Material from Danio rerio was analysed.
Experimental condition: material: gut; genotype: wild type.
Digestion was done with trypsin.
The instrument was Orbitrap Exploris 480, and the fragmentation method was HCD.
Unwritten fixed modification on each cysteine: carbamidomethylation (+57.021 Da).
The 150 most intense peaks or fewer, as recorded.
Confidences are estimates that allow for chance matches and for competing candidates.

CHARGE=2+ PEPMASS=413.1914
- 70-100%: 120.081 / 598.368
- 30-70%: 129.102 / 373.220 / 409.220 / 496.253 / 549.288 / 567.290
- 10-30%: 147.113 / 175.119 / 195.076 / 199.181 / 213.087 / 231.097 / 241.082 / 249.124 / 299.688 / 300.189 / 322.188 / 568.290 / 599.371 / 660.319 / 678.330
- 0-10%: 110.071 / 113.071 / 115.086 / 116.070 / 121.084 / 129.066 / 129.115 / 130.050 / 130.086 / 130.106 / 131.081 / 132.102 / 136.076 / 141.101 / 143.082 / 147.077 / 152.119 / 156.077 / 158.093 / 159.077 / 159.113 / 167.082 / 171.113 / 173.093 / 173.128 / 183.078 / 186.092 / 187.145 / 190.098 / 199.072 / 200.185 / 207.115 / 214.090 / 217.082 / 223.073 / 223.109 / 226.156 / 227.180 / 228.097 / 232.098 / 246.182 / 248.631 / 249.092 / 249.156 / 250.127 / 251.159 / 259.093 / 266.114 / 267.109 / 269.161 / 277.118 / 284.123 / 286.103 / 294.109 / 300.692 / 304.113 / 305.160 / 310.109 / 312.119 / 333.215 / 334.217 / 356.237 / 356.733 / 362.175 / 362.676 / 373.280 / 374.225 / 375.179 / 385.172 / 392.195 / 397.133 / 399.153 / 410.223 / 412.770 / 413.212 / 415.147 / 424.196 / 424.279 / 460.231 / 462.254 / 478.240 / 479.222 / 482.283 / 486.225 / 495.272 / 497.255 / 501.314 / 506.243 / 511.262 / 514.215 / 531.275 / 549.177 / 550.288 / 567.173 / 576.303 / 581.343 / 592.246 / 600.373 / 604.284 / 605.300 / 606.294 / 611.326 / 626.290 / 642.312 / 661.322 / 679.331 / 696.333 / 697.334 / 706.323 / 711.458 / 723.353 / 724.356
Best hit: EEASSFR
Probability correct: 99%
Modifications: none | Elemental formula: C34H52N10O14 | Theoretical neutral mass: 824.3664 Da | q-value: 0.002 | Order taken from the database: none
Fragment matches:
ion	m/z
F immonium	120.081
y5	567.290
y4	496.253
y3	409.220
y1	175.119
b2-H2O	241.082
a2	231.097
y5 13C	568.290
y2	322.188
y4 13C	497.255
AS-CO internal	131.081
y6	696.333
F immonium 13C	121.084
y2-NH3	305.160
y3 13C	410.223
b3-H2O	312.119
b2	259.093
y1-NH3	158.093
AS internal	159.077
y4-H2O	478.240
y3-NH3	392.195
y4(2+)	248.631
y6 13C	697.334
y4-NH3	479.222
b4-H2O	399.153
a2 13C	232.098
R immonium	129.115